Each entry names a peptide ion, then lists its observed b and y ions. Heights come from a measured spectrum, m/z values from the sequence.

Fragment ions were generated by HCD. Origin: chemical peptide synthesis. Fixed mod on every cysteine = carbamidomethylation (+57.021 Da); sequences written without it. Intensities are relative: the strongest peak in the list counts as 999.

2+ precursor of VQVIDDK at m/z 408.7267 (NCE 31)
{147.113, 312} (y1); {228.134, 618} (b2); {262.140, 505} (y2); {327.203, 69} (b3); {377.167, 411} (y3); {490.251, 335} (y4); {589.319, 999} (y5); {717.378, 991} (y6)

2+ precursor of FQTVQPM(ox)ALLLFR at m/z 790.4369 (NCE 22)
{175.119, 45} (y1); {276.134, 390} (b2); {322.187, 60} (y2); {377.182, 191} (b3); {435.271, 78} (y3); {476.250, 122} (b4); {488.786, 38} (y8(2+)); {548.355, 60} (y4); {552.815, 48} (y9(2+)); {602.350, 7} (y10(2+))
{604.309, 224} (b5); {652.873, 116} (y11(2+)); {661.440, 22} (y5); {716.903, 35} (y12(2+)); {732.477, 13} (y6); {879.512, 12} (y7); {919.434, 5} (b8); {976.565, 999} (y8); {1032.518, 19} (b9); {1104.623, 453} (y9)
{1145.602, 25} (b10); {1203.692, 162} (y10); {1258.686, 18} (b11); {1304.740, 315} (y11); {1405.755, 17} (b12)

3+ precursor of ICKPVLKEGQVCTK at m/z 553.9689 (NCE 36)
{147.113, 291} (y1); {248.160, 322} (y2); {274.122, 429} (b2); {402.217, 29} (b3); {408.191, 557} (y3); {475.242, 136} (y8(2+)); {507.260, 281} (y4); {531.784, 223} (y9(2+)); {581.318, 164} (y10(2+)); {598.338, 137} (b5)
{629.845, 999} (y11(2+)); {635.318, 94} (y5); {692.340, 766} (y6); {693.892, 278} (y12(2+)); {711.422, 31} (b6); {773.908, 124} (y13(2+)); {821.382, 844} (y7); {949.477, 605} (y8); {1062.561, 559} (y9); {1161.630, 142} (y10)
{1258.682, 450} (y11)

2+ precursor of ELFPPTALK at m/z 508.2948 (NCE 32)
{147.113, 38} (y1); {243.134, 268} (b2); {260.197, 16} (y2); {265.171, 22} (y5(2+)); {313.697, 497} (y6(2+)); {331.234, 25} (y3); {387.231, 43} (y7(2+)); {390.202, 9} (b3); {432.282, 24} (y4); {529.334, 367} (y5)
{626.387, 999} (y6); {773.456, 236} (y7); {886.540, 3} (y8)

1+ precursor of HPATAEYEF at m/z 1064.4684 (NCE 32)
{235.119, 999} (b2); {306.156, 189} (b3); {607.283, 271} (b6); {770.347, 203} (b7); {899.389, 314} (b8); {927.409, 258} (y8)

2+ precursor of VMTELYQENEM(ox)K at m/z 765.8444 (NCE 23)
{147.113, 72} (y1); {231.116, 298} (b2); {294.148, 88} (y2); {332.164, 181} (b3); {423.191, 65} (y3); {461.206, 183} (b4); {479.203, 15} (y7(2+)); {535.745, 61} (y8(2+)); {537.234, 198} (y4); {574.291, 300} (b5)
{600.266, 22} (y9(2+)); {650.790, 644} (y10(2+)); {666.276, 276} (y5); {716.310, 177} (y11(2+)); {737.354, 142} (b6); {794.335, 461} (y6); {865.412, 90} (b7); {957.398, 999} (y7); {994.455, 81} (b8); {1070.482, 477} (y8)
{1108.498, 35} (b9); {1199.525, 242} (y9); {1237.541, 58} (b10); {1300.573, 650} (y10); {1384.576, 31} (b11); {1431.613, 28} (y11)

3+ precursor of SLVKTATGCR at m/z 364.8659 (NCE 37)
{168.078, 11} (y2(2+)); {175.119, 326} (y1); {196.589, 8} (y3(2+)); {201.123, 174} (b2); {247.113, 5} (y4(2+)); {265.171, 3} (b5(2+)); {300.192, 15} (b3); {335.150, 100} (y2); {351.213, 3} (b7(2+)); {392.171, 444} (y3)
{397.203, 41} (y7(2+)); {428.287, 4} (b4); {493.219, 311} (y4); {529.334, 26} (b5); {564.256, 433} (y5); {600.372, 4} (b6); {665.304, 999} (y6); {793.398, 86} (y7); {892.467, 5} (y8)

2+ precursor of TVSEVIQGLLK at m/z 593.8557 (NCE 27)
{147.113, 25} (y1); {201.123, 309} (b2); {260.197, 26} (y2); {288.155, 47} (b3); {373.281, 6} (y3); {385.760, 7} (y7(2+)); {417.198, 40} (b4); {430.302, 60} (y4); {450.282, 2} (y8(2+)); {493.798, 39} (y9(2+))
{516.266, 26} (b5); {543.332, 8} (y10(2+)); {558.361, 64} (y5); {629.350, 8} (b6); {671.445, 200} (y6); {757.409, 5} (b7); {770.513, 158} (y7); {814.430, 4} (b8); {899.556, 91} (y8); {927.515, 8} (b9)
{986.588, 999} (y9); {1085.656, 8} (y10)

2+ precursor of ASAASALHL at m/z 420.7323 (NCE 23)
{132.102, 23} (y1); {159.076, 632} (b2); {230.114, 188} (b3); {269.161, 279} (y2); {270.661, 11} (y5(2+)); {301.151, 135} (b4); {306.179, 30} (y6(2+)); {341.698, 115} (y7(2+)); {355.185, 19} (b8(2+)); {382.245, 102} (y3)
{385.214, 175} (y8(2+)); {388.183, 24} (b5); {453.282, 156} (y4); {459.220, 8} (b6); {540.314, 884} (y5); {572.304, 4} (b7); {611.351, 907} (y6); {682.388, 999} (y7); {709.363, 9} (b8); {769.420, 180} (y8)